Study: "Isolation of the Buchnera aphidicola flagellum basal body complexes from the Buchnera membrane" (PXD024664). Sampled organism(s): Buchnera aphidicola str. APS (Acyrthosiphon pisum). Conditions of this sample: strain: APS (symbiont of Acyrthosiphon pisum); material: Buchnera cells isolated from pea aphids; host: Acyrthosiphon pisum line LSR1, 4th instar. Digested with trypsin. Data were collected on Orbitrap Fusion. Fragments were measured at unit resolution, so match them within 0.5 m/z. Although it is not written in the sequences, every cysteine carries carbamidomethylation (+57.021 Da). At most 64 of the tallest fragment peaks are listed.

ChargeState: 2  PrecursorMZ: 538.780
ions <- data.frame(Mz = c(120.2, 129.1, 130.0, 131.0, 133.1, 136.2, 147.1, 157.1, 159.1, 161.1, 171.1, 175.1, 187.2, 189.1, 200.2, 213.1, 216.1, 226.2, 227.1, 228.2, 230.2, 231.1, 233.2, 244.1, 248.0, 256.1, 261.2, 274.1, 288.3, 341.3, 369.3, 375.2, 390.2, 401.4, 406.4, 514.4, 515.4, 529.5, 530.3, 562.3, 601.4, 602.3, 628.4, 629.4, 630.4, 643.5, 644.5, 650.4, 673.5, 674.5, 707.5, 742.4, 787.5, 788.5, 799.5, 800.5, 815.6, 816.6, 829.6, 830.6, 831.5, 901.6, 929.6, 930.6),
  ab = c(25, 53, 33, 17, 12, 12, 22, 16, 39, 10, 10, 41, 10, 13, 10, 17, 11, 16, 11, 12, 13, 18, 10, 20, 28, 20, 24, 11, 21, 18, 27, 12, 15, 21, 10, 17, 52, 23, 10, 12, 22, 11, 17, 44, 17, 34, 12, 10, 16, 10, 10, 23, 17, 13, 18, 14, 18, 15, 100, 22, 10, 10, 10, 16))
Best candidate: SCSNINILR
Posterior probability: 99%
Modified residues: only the fixed ones
Formula: C43H77N15O15S
Theoretical neutral mass: 1075.5444 Da
Intensity explained: 29%
Bond coverage: 7 of 8
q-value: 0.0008
Protein match: Diaminopimelate decarboxylase (lysA, P57513)
Annotated peaks: 157.1 [y1-H2O], 175.1 [y1], 230.2 [b2-H2O], 248.0 [b2], 288.3 [y2], 401.4 [y3], 515.4 [y4], 562.3 [b5], 628.4 [y5], 742.4 [y6], 829.6 [y7], 830.6 [y7 M+1]